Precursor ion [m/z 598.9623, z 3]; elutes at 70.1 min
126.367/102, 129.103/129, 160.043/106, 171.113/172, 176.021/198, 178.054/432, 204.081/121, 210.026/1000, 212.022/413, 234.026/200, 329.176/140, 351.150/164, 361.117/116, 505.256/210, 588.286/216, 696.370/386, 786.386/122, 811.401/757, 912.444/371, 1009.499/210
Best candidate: C[Carbamidomethyl]AEKVPTPTN[Deamidated]SYTGIR - 90%
Modifications: carbamidomethylation on C1 and deamidation on N10
Elemental formula: C76H123N21O27S
Theoretical neutral mass: 1793.8618 Da
Error: +1.8 ppm
Explained intensity: 48%
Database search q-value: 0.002
Measured neutral mass: 1793.865 Da
Order taken from the database: C1-E3, K4-V5, P6-T7, S11-R16
Peak identities: int. GI (171.113), a2+ (204.081), b3+ (361.117), y9++ (505.256), b5+ (588.286), y6+ (696.370), b7+ (786.386), y7+ (811.401), y8+ (912.444), y9+ (1009.499)

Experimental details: Biological source: Arabidopsis thaliana. Recorded for this sample: material: purified mitochondria from flowers; dose: 100 mM KCl. Cleaved with trypsin. The spectra were recorded on Q Exactive.